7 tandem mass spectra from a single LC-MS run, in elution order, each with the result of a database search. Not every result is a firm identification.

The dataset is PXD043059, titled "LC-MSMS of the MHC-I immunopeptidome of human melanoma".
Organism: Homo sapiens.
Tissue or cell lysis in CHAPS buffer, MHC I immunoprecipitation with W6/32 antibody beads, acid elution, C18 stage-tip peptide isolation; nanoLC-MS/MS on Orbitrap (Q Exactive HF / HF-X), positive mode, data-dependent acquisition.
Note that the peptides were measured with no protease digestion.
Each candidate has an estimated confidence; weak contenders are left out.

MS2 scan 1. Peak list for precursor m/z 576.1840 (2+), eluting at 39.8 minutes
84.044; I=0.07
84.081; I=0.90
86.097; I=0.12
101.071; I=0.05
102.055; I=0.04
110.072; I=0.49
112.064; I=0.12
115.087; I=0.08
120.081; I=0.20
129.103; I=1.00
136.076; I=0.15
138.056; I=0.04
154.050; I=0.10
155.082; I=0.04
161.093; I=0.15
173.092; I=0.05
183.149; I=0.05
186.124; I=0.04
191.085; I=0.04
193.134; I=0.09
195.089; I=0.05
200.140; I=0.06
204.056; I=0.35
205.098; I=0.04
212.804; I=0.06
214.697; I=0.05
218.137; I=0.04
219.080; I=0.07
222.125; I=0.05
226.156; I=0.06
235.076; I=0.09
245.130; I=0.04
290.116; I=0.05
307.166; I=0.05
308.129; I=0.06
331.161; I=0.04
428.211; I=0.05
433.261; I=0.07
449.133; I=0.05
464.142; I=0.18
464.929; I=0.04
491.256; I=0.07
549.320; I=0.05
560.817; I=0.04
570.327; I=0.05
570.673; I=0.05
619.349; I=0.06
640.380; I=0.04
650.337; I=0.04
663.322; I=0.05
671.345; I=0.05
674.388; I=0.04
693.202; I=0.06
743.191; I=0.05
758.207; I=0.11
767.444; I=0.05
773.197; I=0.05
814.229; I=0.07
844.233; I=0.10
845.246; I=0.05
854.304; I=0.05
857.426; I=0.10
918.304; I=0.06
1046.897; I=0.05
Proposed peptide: unknown

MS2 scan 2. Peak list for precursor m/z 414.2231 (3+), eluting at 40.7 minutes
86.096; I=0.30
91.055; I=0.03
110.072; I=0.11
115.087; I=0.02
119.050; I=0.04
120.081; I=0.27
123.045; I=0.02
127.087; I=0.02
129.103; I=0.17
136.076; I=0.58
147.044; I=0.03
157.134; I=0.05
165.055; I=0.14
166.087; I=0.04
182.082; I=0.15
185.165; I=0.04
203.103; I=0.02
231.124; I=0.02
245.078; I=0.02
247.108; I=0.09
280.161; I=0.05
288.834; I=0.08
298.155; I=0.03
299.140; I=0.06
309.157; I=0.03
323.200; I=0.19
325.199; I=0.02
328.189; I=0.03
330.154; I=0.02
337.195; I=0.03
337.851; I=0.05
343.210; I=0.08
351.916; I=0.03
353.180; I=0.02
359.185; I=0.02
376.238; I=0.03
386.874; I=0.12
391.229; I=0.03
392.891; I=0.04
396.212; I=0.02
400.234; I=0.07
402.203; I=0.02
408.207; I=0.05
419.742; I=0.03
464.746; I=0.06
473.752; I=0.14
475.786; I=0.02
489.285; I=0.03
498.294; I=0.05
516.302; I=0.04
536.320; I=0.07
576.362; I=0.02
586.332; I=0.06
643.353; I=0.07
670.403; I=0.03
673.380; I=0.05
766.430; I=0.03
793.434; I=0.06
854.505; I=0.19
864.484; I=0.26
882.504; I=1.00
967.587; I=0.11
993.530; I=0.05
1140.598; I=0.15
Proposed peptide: HRKIYTM(ox)IY (0.40)
Peak identities: 86.096 is imm. L/I, 110.072 is imm. H, 136.076 is imm. Y, 182.082 is y1, 391.229 is b6-H2O(2+), 392.891 is precursor-CH4SO(3+), 400.234 is b6(2+), 464.746 is b7-H2O(2+), 473.752 is b7(2+)

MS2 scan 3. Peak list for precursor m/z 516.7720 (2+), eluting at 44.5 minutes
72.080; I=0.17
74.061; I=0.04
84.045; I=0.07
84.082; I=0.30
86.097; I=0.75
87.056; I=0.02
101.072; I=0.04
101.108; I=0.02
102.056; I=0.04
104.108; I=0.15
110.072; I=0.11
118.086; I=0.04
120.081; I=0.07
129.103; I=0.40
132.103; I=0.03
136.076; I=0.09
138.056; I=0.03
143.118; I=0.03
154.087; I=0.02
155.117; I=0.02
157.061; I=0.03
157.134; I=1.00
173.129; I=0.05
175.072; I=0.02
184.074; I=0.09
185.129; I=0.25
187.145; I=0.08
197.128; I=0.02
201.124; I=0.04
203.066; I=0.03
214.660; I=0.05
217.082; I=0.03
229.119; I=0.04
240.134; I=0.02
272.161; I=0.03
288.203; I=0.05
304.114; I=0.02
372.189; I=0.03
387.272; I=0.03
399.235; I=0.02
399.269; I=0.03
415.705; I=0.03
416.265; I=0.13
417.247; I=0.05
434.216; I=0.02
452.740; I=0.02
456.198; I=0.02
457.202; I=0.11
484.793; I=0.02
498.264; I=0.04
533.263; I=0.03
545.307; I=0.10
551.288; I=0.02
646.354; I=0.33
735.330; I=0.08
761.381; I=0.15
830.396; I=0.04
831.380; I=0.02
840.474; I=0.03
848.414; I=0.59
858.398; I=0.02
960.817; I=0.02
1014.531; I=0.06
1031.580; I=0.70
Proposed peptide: ALSDTEQRL (0.99)
Peak identities: 74.061 is imm. T, 84.045 is imm. E-H2O, 86.097 is imm. L/I, 101.072 is imm. Q, 102.056 is imm. E, 132.103 is y1, 157.134 is a2, 173.129 is internal LS-CO, 175.072 is internal SD-CO, 185.129 is b2, 201.124 is internal LS, 203.066 is internal SD, 217.082 is internal DT, 272.161 is b3, 288.203 is y2, 304.114 is internal SDT, 372.189 is y6-H2O(2+), 399.235 is y3-NH3, 415.705 is y7-H2O(2+), 416.265 is y3, 545.307 is y4, 646.354 is y5, 761.381 is y6, 830.396 is y7-H2O, 831.380 is y7-NH3, 848.414 is y7

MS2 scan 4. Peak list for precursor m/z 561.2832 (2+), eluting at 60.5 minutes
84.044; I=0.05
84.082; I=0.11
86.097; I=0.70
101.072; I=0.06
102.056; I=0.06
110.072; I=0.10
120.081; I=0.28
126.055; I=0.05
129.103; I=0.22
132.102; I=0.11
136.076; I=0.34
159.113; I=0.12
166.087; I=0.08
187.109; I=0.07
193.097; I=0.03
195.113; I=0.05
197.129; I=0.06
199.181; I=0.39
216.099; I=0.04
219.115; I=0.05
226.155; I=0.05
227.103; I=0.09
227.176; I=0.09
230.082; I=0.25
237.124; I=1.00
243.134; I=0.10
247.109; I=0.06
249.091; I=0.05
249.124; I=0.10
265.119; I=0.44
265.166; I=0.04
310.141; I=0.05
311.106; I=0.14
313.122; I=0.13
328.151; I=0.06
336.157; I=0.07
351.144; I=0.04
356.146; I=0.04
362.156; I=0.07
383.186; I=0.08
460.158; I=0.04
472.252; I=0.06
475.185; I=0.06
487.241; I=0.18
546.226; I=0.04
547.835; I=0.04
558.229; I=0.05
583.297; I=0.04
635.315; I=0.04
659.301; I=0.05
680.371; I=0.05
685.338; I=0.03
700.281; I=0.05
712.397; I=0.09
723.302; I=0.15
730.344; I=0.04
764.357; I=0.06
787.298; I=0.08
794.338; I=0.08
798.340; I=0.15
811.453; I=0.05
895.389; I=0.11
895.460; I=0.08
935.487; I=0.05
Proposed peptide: YM(ox)VPKPEEI (0.45)
Peak identities: 84.044 is imm. E-H2O, 84.082 is imm. K-NH3, 86.097 is imm. L/I, 102.056 is imm. E, 132.102 is y1, 136.076 is imm. Y, 243.134 is y2-H2O, 247.109 is b2-CH4SO, 311.106 is b2, 356.146 is internal PEE, 487.241 is y4, 635.315 is b5, 712.397 is y6, 811.453 is y7

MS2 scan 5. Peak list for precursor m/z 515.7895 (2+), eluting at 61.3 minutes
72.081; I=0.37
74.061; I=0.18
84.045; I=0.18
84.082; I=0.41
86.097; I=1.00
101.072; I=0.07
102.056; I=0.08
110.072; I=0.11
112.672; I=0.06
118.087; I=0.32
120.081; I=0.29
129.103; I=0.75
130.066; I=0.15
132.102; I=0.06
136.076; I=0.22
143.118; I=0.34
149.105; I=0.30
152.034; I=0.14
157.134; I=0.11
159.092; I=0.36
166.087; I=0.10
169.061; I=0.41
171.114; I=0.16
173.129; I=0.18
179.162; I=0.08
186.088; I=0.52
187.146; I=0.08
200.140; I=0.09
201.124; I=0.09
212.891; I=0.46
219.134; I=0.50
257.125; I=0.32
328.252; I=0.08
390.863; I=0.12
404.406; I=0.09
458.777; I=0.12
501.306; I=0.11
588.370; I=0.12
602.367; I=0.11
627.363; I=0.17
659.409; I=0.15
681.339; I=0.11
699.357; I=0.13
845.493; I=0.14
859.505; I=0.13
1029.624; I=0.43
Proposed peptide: GQWAKQLTV (0.98)
Peak identities: 72.081 is imm. V, 74.061 is imm. T, 84.045 is imm. Q-NH3, 84.082 is imm. K-NH3, 86.097 is imm. L/I, 101.072 is imm. Q, 118.087 is y1, 159.092 is imm. W, 169.061 is b2-NH3, 186.088 is b2, 200.140 is internal AK, 201.124 is y2-H2O, 219.134 is y2, 588.370 is y5, 659.409 is y6, 681.339 is b6-H2O, 699.357 is b6, 845.493 is y7

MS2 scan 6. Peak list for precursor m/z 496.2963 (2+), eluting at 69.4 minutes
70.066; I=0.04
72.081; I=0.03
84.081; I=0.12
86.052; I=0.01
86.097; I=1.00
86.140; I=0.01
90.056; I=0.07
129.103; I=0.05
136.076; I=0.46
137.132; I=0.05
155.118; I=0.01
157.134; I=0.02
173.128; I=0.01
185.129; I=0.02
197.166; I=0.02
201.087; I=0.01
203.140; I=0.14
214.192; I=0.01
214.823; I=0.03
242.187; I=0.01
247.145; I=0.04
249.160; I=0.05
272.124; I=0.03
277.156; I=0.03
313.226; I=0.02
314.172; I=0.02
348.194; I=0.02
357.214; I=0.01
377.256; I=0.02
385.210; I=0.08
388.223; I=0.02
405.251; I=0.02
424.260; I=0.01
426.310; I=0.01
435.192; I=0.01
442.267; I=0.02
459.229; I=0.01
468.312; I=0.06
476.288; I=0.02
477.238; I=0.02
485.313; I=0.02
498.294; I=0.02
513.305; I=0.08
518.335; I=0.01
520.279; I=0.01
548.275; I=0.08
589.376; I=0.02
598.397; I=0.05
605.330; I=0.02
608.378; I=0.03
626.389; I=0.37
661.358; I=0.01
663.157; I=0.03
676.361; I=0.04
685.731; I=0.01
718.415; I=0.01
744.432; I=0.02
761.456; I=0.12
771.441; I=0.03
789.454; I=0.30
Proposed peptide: KLAEALYIA (0.98)
Peak identities: 84.081 is imm. K-NH3, 86.097 is imm. L/I, 90.056 is y1, 136.076 is imm. Y, 185.129 is y2-H2O, 201.087 is internal AE, 203.140 is y2, 214.192 is a2, 242.187 is b2, 249.160 is internal LY-CO, 272.124 is internal AEA, 277.156 is internal LY, 313.226 is b3, 314.172 is internal LAE, 385.210 is internal LAEA, 424.260 is b4-H2O, 442.267 is b4, 477.238 is internal EALY, 485.313 is a5, 513.305 is b5, 598.397 is a6, 608.378 is b6-H2O, 626.389 is b6, 661.358 is y6-H2O, 761.456 is a7, 771.441 is b7-H2O, 789.454 is b7
Probable second peptide in the scan: FLSKEIVGV, 2+, precursor 496.30. Ions: 348.194 is b3, 476.288 is b4, 605.330 is b5, 718.415 is b6

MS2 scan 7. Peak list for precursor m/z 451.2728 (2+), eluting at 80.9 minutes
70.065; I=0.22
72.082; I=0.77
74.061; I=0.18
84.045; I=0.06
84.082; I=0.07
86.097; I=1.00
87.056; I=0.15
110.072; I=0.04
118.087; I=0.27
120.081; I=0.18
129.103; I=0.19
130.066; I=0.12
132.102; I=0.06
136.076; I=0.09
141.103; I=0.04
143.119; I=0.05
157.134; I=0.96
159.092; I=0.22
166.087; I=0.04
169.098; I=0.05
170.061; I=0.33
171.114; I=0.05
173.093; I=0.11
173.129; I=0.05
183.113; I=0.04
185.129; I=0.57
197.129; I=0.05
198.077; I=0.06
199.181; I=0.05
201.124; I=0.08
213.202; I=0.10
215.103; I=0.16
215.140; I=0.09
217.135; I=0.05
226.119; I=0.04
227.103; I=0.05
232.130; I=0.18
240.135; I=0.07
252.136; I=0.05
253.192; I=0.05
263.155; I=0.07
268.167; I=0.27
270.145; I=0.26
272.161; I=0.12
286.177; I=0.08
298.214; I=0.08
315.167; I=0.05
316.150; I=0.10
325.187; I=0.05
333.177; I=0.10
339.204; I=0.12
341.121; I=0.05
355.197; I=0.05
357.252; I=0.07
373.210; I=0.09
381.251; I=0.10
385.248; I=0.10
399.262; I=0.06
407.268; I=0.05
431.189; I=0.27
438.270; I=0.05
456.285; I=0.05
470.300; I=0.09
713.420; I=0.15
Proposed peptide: ALLTAVTNV (0.98)
Peak identities: 72.082 is imm. V, 74.061 is imm. T, 86.097 is imm. L/I, 87.056 is imm. N, 118.087 is y1, 143.119 is internal AV-CO, 157.134 is a2, 171.114 is internal AV, 173.093 is internal TA, 173.129 is internal VT-CO, 183.113 is internal VT-H2O, 185.129 is b2, 197.129 is internal LT-H2O, 201.124 is internal VT, 215.103 is y2-NH3, 215.140 is internal LT, 232.130 is y2, 268.167 is internal LTA-H2O, 272.161 is internal TAV, 286.177 is internal LTA, 298.214 is b3, 315.167 is y3-H2O, 316.150 is y3-NH3, 333.177 is y3, 373.210 is internal TAVT, 381.251 is b4-H2O, 385.248 is internal LTAV, 399.262 is b4, 470.300 is b5